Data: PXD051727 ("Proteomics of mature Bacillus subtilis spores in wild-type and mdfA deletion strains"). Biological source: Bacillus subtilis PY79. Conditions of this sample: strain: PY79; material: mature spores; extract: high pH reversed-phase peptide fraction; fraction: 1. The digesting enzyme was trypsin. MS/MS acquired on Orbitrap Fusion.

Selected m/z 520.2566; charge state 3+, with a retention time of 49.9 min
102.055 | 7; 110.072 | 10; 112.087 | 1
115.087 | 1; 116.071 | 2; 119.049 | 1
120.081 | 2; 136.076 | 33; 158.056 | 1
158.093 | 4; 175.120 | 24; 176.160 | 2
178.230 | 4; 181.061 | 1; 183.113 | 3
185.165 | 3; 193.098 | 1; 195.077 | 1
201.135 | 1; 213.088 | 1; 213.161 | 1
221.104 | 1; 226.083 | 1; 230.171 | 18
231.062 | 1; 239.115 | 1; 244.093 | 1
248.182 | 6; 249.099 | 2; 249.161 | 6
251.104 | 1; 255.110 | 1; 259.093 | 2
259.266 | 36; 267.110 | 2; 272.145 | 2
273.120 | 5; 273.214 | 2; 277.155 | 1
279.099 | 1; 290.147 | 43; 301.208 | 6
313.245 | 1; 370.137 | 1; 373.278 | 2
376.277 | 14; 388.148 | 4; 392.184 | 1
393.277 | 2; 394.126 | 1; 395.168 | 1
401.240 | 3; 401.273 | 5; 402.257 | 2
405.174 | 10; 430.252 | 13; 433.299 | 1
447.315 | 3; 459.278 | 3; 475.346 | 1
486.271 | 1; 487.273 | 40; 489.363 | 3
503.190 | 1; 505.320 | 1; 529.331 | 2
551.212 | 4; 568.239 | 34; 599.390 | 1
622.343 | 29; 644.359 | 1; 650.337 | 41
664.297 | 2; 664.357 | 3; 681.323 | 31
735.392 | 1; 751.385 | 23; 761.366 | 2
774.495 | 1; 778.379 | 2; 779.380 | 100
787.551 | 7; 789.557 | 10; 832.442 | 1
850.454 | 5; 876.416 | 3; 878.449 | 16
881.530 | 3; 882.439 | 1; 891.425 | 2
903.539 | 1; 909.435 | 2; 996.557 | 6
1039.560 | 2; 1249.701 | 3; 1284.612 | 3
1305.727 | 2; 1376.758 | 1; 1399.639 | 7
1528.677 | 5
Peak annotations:
102.055  immonium E
112.087  immonium R-NH3
136.076  immonium Y
158.093  y1-NH3
175.120  y1
185.165  int(VL-CO)
213.161  int(VL)
230.171  intact tag
231.062  int(DD)
249.161  int(LY-CO)
251.104  int(YD-CO)
273.120  y2-NH3
273.214  a1
277.155  int(LY)
279.099  int(YD)
290.147  y2
301.208  b1
388.148  y3-NH3
392.184  int(YEV)
394.126  int(YDD)
402.257  a2
405.174  y3
430.252  b2
459.278  a3
487.273  b3
551.212  y4-NH3
568.239  y4
622.343  a4
650.337  b4
664.297  y5-NH3
681.323  y5
751.385  a5
761.366  b5-H2O
779.380  b5
850.454  a6
878.449  b6
891.425  y7-H2O
909.435  y7
Suggested sequence: (+229.16)-AEGYEVLYDDR - confident
Molecular formula: C66[13C]4H104N15[15N]O24 | Calculated mass: 1557.7514 Da | Bond coverage: 10 of 10 | Protein match: Proline--tRNA ligase (proS, O31755) | Location: 498-508 | Organism: Bacillus subtilis | Stretches of unproven order: none